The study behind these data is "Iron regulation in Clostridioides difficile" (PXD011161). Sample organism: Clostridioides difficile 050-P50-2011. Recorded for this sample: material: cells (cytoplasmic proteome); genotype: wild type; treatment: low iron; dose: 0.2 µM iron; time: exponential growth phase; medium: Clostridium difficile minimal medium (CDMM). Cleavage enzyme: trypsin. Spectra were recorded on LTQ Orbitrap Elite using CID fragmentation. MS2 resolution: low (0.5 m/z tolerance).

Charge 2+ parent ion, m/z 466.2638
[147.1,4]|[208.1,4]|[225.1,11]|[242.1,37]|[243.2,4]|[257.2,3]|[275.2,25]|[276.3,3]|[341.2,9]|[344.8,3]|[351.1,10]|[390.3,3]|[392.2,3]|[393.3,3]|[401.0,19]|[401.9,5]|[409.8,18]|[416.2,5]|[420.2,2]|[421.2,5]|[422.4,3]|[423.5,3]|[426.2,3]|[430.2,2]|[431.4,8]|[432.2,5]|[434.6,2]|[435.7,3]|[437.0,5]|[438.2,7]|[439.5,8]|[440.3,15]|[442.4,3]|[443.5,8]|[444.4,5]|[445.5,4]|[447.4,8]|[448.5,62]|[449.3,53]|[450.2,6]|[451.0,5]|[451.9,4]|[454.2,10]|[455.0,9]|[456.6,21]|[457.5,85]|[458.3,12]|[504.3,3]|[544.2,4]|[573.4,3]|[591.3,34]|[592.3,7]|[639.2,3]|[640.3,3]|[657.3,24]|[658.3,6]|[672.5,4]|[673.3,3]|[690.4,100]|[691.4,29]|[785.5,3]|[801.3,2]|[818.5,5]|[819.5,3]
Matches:
- IQVSNDKK: 0.99
Modifications: none; Calculated monoisotopic mass: 930.5134 Da; Explained intensity: 54%; Backbone bonds with an ion: 7 of 7; Order not shown by the fragments: none
Peak annotations: 690.4 [y6], 457.5 [precursor-H2O²⁺], 242.1 [b2], 591.3 [y5], 691.4 [y6 M+1], 275.2 [y2], 657.3 [b6], 409.8 [y7²⁺], 225.1 [b2-NH3], 341.2 [b3], 592.3 [y5 M+1], 658.3 [b6 M+1], 818.5 [y7], 147.1 [y1], 257.2 [y2-H2O], 640.3 [b6-NH3], 639.2 [b6-H2O], 573.4 [y5-H2O], 785.5 [b7], 504.3 [y4], 819.5 [y7 M+1], 390.3 [y3]